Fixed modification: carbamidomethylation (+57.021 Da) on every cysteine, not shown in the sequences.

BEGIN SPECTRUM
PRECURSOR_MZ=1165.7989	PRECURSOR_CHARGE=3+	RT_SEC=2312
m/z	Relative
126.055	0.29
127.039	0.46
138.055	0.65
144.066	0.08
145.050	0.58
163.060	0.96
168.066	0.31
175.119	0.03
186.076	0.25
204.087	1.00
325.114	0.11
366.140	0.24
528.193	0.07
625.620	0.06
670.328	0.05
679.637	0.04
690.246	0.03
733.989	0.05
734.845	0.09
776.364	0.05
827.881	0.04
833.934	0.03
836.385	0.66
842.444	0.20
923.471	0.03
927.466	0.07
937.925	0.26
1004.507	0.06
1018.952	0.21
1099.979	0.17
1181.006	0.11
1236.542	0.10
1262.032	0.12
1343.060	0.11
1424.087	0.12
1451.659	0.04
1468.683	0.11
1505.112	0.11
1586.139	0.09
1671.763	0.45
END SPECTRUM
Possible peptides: {"YTN(+2026.69)YSAVQETHR": 0.90}
Modified residues: an N-glycan of composition HexNAc2Hex10 on N3; Molecular formula: C139H219N21O82; Theoretical neutral mass: 3494.3612 Da; Cleavages seen: 3 of 11; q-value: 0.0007; Measured neutral mass: 3494.375 Da; Order not fixed by the main ion series: Y1-Y4, S5-V7, Q8-H11
Peak labels:
m/z 175.12: y1
m/z 670.33: y5
m/z 927.47: y8
m/z 138.06: ox HexNAc fragment
m/z 144.07: ox HexNAc fragment
m/z 168.07: ox HexNAc-2H2O
m/z 186.08: ox HexNAc-H2O
m/z 204.09: ox HexNAc
m/z 366.14: ox HexHexNAc
m/z 528.19: ox Hex2HexNAc
m/z 625.62: Y2³⁺
m/z 679.64: Y3³⁺
m/z 734.85: Y0²⁺
m/z 836.39: Y1²⁺
m/z 937.93: Y2²⁺
m/z 1018.95: Y3²⁺
m/z 1099.98: Y4²⁺
m/z 1181.01: Y5²⁺
m/z 1468.68: Y0
m/z 1671.76: Y1

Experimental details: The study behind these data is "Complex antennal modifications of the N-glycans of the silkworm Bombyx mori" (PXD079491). The sample is from Bombyx mori. Silkworm proteins, HILIC-enriched and trypsin-digested in solution (or gel bands in-gel digested), run on an Ultimate 3000 nano-HPLC with PepMap precolumn and a Q Exactive HF by LC-MS/MS. Conditions of this sample: extract: HILIC glycopeptide enrichment, trypsin in-solution digest. Protease used: trypsin. Mass spectrometer Q Exactive HF, fragmentation HCD.